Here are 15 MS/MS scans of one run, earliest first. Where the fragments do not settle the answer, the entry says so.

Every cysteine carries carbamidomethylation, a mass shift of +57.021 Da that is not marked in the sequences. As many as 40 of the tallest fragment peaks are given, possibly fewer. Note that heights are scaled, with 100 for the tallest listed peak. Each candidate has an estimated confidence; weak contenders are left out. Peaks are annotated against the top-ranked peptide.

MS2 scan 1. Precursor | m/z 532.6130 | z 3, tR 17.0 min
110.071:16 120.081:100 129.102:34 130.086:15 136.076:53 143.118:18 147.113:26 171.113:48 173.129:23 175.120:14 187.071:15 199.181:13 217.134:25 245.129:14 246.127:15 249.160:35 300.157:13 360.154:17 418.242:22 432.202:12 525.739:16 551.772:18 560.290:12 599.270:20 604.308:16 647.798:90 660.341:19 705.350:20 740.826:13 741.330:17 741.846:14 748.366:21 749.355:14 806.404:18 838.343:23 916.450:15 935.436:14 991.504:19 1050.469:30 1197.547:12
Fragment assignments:
147.113: y1 +K
991.504: y9
560.290: y10++ +Q
660.341: y12++ +SI
129.102: y1-H2O
130.086: y1-NH3
551.772: y10-NH3++
249.160: a2
136.076: Imm-Y
ID: LYSIQGNTLKDESK
Est. probability: 0.90
Neutral mass: 1594.817 Da
Probably co-isolated: LGEPFDETTADDRK [z=3] - b2 171.113, b3 300.157, y3 418.242, y5 604.308, y6 705.350, y7 806.404, y8 935.436, y9 1050.469

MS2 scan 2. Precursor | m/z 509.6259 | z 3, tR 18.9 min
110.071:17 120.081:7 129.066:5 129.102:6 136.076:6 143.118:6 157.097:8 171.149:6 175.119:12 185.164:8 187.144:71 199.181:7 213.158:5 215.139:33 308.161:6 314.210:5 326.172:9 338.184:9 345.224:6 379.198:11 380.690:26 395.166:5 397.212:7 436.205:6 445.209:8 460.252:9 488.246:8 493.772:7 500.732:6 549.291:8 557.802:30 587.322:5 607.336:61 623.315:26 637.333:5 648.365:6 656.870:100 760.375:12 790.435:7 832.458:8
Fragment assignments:
175.119: y1 +R
493.772: y8++
557.802: y9++ +Q
607.336: y10++ +V
656.870: y11++ +V
215.139: b2 +TL
314.210: b3 +V
549.291: y9-NH3++
187.144: a2
185.164: internal LV-CO
213.158: internal LV
ID: TLVVQQTSLERPR
Est. probability: 0.90
Neutral mass: 1525.856 Da

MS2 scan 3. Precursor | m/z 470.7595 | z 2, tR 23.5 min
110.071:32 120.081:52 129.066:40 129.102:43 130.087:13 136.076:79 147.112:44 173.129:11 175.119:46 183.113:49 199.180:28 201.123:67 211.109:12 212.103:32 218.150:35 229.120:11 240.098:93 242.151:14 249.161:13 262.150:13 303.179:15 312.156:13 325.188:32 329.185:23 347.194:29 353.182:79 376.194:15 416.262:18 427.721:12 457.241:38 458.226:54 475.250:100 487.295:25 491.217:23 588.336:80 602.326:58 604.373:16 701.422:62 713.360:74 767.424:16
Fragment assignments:
147.112: y1 +K
218.150: y2 +A
347.194: y3 +E
475.250: y4 +Q
588.336: y5 +I
701.422: y6 +L
240.098: b2 +(-17.03)-QQ
353.182: b3 +L
129.102: y1-H2O
130.087: y1-NH3
201.123: y2-NH3
329.185: y3-H2O
457.241: y4-H2O
458.226: y4-NH3
212.103: a2
325.188: a3
242.151: internal QL
ID: (-17.03)-QQLIQEAK
Est. probability: 0.99
Neutral mass: 939.504 Da

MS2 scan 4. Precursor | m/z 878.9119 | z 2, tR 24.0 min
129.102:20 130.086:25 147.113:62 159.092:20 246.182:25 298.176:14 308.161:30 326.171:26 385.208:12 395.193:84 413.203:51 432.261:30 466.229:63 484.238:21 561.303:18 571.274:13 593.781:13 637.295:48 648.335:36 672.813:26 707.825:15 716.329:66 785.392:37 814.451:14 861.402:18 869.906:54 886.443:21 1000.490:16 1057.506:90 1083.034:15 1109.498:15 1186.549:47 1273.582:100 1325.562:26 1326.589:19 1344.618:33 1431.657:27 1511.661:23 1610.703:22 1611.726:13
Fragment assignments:
147.113: y1 +K
246.182: y2 +V
432.261: y3 +W
561.303: y4 +E
648.335: y5 +S
785.392: y6 +H
886.443: y7 +T
1000.490: y8 +N
1057.506: y9 +G
1186.549: y10 +E
593.781: y10++
1273.582: y11 +S
637.295: y11++
1344.618: y12 +A
672.813: y12++
1431.657: y13 +S
716.329: y13++
326.171: b3 +(-17.03)-QTI
413.203: b4 +S
484.238: b5 +A
571.274: b6 +S
1325.562: b13
1610.703: b15 +WV
129.102: y1-H2O
130.086: y1-NH3
308.161: b3-H2O
395.193: b4-H2O
466.229: b5-H2O
298.176: a3
385.208: a4
869.906: precursor-H2O++
159.092: Imm-W
ID: (-17.03)-QTISASEGNTHSEWVK
Est. probability: 0.99
Neutral mass: 1755.809 Da

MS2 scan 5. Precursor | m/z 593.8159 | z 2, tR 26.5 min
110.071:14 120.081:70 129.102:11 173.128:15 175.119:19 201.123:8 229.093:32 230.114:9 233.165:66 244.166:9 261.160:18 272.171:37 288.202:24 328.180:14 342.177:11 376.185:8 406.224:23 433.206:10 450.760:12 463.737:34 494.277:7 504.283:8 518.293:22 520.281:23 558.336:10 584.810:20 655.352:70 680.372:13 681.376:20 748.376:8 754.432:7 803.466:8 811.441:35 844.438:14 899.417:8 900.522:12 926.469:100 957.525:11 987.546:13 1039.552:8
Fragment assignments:
175.119: y1 +R
288.202: y2 +L
518.293: y4 +TE
655.352: y5 +H
328.180: y5++
811.441: y7 +GV
406.224: y7++
926.469: y8 +D
463.737: y8++
1039.552: y9 +L
520.281: y9++
261.160: b2 +FL
376.185: b3 +D
433.206: b4 +G
899.417: b8
233.165: a2
584.810: precursor-H2O++
110.071: Imm-H
120.081: Imm-F
ID: FLDGVHTELR
Est. probability: 0.99
Neutral mass: 1185.617 Da

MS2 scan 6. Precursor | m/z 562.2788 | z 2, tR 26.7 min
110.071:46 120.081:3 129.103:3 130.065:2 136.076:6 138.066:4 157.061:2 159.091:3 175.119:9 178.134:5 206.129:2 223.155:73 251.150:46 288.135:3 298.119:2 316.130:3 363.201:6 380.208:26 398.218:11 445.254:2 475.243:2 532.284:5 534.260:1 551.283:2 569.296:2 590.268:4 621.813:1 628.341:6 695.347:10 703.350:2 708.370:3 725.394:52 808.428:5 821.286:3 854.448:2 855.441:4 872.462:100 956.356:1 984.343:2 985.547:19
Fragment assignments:
175.119: y1 +R
445.254: y5
532.284: y6 +S
695.347: y7 +Y
808.428: y8 +I
316.130: b2 +EW
298.119: b2-H2O
288.135: a2
136.076: Imm-Y
159.091: Imm-W
ID: EWIYSAAGAR
Est. probability: 0.90
Neutral mass: 1122.543 Da

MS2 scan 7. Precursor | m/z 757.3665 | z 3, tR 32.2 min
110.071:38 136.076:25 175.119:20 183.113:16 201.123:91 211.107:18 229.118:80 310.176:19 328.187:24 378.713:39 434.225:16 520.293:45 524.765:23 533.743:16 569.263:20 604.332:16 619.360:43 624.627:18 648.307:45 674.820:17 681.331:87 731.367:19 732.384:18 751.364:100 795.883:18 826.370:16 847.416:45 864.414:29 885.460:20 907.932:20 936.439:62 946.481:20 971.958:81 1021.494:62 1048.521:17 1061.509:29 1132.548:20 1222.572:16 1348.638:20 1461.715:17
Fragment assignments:
175.119: y1 +R
520.293: y4 +TML
619.360: y5 +V
378.713: y6++ +H
885.460: y7 +E
1048.521: y8 +Y
524.765: y8++
1348.638: y11 +GQD
674.820: y11++
1461.715: y12 +L
731.367: y12++
795.883: y13++ +E
864.414: y14++ +H
907.932: y15++ +S
936.439: y16++ +G
971.958: y17++ +A
648.307: y17+++
1021.494: y18++ +V
681.331: y18+++
229.118: b2 +EV
328.187: b3 +V
1222.572: b12
826.370: b15++ +YEH
434.225: y7-H2O++
211.107: b2-H2O
310.176: b3-H2O
201.123: a2
751.364: precursor-H2O+++
110.071: Imm-H
136.076: Imm-Y
ID: EVVAGSHELGQDYEHVTMLR
Est. probability: 0.99
Neutral mass: 2269.078 Da

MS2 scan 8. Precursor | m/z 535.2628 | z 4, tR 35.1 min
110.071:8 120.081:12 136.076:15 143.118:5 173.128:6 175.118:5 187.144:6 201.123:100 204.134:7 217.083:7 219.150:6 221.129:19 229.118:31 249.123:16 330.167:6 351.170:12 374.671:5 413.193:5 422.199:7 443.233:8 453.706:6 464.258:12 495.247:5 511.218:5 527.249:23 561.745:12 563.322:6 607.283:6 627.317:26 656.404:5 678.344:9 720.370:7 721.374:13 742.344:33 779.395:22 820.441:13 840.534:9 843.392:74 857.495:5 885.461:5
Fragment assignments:
175.118: y1 +R
374.671: y6++
453.706: y8++ +GT
511.218: y9++ +D
561.745: y10++ +T
885.461: b8-H2O
443.233: b8-H2O++
219.150: a2
110.071: Imm-H
120.081: Imm-F
136.076: Imm-Y
ID: VFVHYVGTLTDGTHFDSSR
Est. probability: 0.90
Neutral mass: 2137.022 Da

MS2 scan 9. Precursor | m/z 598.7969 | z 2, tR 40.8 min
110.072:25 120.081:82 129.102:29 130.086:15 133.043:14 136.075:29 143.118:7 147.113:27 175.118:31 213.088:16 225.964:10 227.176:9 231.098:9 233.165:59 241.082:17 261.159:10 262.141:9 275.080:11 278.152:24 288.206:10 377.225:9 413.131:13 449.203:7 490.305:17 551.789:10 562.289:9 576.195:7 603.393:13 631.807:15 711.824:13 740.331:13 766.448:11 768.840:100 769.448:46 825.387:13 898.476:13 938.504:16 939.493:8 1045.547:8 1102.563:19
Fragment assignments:
147.113: y1 +K
278.152: y2 +M
377.225: y3 +V
490.305: y4 +L
603.393: y5 +I
766.448: y6 +Y
938.504: y8 +GD
129.102: y1-H2O
130.086: y1-NH3
241.082: b2-H2O
413.131: b4-H2O
576.195: b5-H2O
231.098: a2
449.203: internal GDYI
136.075: Imm-Y
ID: EEGDYILVMK
Est. probability: 0.99
Neutral mass: 1195.579 Da

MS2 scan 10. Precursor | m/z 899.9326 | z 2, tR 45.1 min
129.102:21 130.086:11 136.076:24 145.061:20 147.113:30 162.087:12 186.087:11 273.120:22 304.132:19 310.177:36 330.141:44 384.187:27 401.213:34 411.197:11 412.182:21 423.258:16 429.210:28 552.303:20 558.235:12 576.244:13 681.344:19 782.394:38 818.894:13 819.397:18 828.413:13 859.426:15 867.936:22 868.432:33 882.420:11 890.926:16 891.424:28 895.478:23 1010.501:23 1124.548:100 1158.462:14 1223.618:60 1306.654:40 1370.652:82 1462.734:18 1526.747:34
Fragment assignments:
147.113: y1 +K
310.177: y2 +Y
423.258: y3 +L
552.303: y4 +E
681.344: y5 +E
782.394: y6 +T
895.478: y7 +L
1010.501: y8 +D
1124.548: y9 +N
1223.618: y10 +V
1370.652: y11 +M(+15.99)
1526.747: y13 +GV
145.061: b2 +SG
273.120: b3 +Q
330.141: b4 +G
429.210: b5 +V
576.244: b6 +M(+15.99)
129.102: y1-H2O
130.086: y1-NH3
1306.654: y11-CH4SO
1462.734: y13-CH4SO
818.894: y14-H2O++
819.397: y14-NH3++
411.197: b5-H2O
412.182: b5-NH3
558.235: b6-H2O
401.213: a5
867.936: precursor-CH4SO++
890.926: precursor-H2O++
891.424: precursor-NH3++
186.087: internal GQ
304.132: internal GVM(+15.99)
136.076: Imm-Y
868.432: precursor-CH4SO++ isotope
ID: SGQGVM(+15.99)VNDLTEELYK
Est. probability: 0.99
Neutral mass: 1797.851 Da

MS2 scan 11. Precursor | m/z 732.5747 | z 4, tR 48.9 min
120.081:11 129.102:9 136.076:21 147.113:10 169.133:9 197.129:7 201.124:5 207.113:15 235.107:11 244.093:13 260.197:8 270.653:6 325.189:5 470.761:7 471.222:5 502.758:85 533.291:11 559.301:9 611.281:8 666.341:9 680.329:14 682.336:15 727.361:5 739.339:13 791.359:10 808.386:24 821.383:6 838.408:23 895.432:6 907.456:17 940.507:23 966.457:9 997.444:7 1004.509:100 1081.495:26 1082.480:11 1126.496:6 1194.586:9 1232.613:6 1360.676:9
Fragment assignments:
147.113: y1 +K
997.444: y8
1126.496: y9 +E
682.336: b6
129.102: y1-H2O
136.076: Imm-Y
ID: HIM(+15.99)GINVSEYMSYLM(+15.99)EEDEDAYKK
Est. probability: 0.30
Next best: HIM(+15.99)GINVSEYM(+15.99)SYLMEEDEDAYKK (0.20); HIMGINVSEYM(+15.99)SYLM(+15.99)EEDEDAYKK (0.10)
Neutral mass: 2926.270 Da
Probably co-isolated: AYFTQQVGADLPVQM(+15.99)GSELK [z=3] - b2 235.107, y2 260.197, y5 533.291, b5 611.281, y6 680.329, b6 739.339, y7 808.386, b7 838.408, b8 895.432, y8 907.456, y9 1004.509, b10 1081.495, b11 1194.586, y11 1232.613, y13 1360.676

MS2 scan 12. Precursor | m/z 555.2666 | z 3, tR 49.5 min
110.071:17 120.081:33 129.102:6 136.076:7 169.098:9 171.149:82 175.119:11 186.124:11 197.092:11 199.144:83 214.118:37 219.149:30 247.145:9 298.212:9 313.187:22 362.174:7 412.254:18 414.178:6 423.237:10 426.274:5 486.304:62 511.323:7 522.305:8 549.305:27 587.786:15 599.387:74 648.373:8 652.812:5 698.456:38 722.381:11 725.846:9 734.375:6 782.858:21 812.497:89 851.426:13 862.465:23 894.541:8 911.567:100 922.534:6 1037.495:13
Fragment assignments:
175.119: y1 +R
423.237: y3 +TF
522.305: y4 +V
722.381: y6 +AE
851.426: y7 +E
1037.495: y8 +W
587.786: y9++ +H
725.846: y11++ +FE
782.858: y12++ +N
214.118: b2 +VN
197.092: b2-NH3
186.124: a2
414.178: internal FEH
110.071: Imm-H
120.081: Imm-F
ID: VNFEHWEAEVTFR
Est. probability: 0.99
Neutral mass: 1662.778 Da
Probably co-isolated: VVVNVLPTIR [z=2] - b2 199.144, b3 298.212, b4 412.254, y4 486.304, b5 511.323, y5 599.387, y6 698.456, y7 812.497, y8 911.567

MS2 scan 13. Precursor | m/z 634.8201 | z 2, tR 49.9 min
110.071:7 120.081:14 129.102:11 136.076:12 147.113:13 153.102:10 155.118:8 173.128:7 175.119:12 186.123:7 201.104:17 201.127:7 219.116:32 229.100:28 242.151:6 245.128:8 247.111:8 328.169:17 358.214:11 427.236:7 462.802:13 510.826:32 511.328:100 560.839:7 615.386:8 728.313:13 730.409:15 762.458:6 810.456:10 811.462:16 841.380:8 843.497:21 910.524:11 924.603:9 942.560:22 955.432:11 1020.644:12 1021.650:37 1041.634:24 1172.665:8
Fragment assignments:
175.119: y1 +R
728.313: y6
841.380: y7 +L
955.432: y8 +N
201.127: b2 +LS
173.128: a2
120.081: Imm-F
ID: LSINLFM(+15.99)GSDR
Est. probability: 0.90
Neutral mass: 1267.626 Da

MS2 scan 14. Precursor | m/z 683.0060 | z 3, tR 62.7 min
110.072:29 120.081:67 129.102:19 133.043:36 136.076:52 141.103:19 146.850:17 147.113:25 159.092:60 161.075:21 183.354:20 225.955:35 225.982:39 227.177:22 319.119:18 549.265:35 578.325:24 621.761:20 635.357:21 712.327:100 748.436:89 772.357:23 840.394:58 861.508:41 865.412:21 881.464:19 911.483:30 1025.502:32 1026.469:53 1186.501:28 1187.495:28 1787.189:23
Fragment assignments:
549.265: y5
712.327: y6 +Y
840.394: y7 +Q
1026.469: y8 +W
1186.501: y9 +C
578.325: b5
635.357: b6 +G
748.436: b7 +L
861.508: b8 +I
227.177: internal LI
110.072: Imm-H
133.043: Imm-C(cam)
136.076: Imm-Y
159.092: Imm-W
1187.495: y9 isotope
ID: VHDLIGLICWQYTSEGR
Est. probability: 0.99
Neutral mass: 2045.996 Da

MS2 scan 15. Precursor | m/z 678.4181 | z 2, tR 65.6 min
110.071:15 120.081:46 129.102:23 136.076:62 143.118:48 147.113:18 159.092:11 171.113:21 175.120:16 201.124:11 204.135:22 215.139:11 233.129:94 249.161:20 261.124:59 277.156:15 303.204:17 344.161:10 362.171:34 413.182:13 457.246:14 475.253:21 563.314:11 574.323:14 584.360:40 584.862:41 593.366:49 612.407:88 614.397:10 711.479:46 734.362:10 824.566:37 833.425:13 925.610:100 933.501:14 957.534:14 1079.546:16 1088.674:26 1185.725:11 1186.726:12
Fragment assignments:
147.113: y1 +K
204.135: y2 +G
303.204: y3 +V
612.407: y6 +PLV
711.479: y7 +V
824.566: y8 +I
925.610: y9 +T
1088.674: y10 +Y
1185.725: y11 +P
593.366: y11++
171.113: b2 +AV
129.102: y1-H2O
584.360: y11-H2O++
143.118: a2
215.139: internal TI
233.129: internal PY-CO
261.124: internal PY
344.161: internal PYT-H2O
362.171: internal PYT
475.253: internal PYTI
574.323: internal PYTIV
136.076: Imm-Y
584.862: y11-H2O++ isotope
1186.726: y11 isotope
ID: AVPYTIVPLVVGK
Est. probability: 0.99
Neutral mass: 1354.822 Da

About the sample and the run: The biological source of the sample is Scophthalmus maximus. Conditions of this sample: material: liver lipid droplets; time: 48 hours post-injection; treatment: PBS injection (control). Proteins were cut into peptides with trypsin. These are HCD spectra acquired on Q Exactive HF.